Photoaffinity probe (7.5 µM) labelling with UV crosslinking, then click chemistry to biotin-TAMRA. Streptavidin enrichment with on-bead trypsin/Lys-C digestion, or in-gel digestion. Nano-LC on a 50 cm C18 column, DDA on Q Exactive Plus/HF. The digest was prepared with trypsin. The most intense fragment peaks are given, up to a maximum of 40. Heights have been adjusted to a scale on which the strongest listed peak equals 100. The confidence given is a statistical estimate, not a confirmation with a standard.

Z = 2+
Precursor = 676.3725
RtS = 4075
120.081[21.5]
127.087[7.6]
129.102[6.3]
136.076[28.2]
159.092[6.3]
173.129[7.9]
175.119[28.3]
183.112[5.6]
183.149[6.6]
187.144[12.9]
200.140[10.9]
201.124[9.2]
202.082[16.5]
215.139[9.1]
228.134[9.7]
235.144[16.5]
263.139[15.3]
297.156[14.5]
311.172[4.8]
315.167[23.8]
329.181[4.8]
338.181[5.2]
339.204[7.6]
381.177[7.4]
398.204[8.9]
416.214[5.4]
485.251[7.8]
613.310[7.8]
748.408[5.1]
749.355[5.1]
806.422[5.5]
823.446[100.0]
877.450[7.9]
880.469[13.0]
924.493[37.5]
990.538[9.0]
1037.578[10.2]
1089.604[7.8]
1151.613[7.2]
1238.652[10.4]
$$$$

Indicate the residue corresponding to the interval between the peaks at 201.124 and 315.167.
Spacing 114.043 -> asparagine (N), residue mass 114.043.

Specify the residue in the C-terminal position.
Arginine, symbol R.

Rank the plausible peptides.
1) ISNLTPLQFYR (0.99)

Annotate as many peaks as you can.
175.119 y1, 338.181 y2, 485.251 y3, 613.310 y4, 823.446 y6, 924.493 y7, 1037.578 y8, 1151.613 y9, 1238.652 y10, 201.124 b2, 315.167 b3, 806.422 y6-NH3, 183.112 b2-H2O, 297.156 b3-H2O, 173.129 a2, 187.144 internal-LT-CO, 200.140 internal-NL-CO, 202.082 internal-SN, 215.139 internal-LT, 228.134 internal-NL, 311.172 internal-NLT-H2O, 329.181 internal-NLT, 339.204 internal-PLQ, 416.214 internal-SNLT, 120.081 imm F, 136.076 imm Y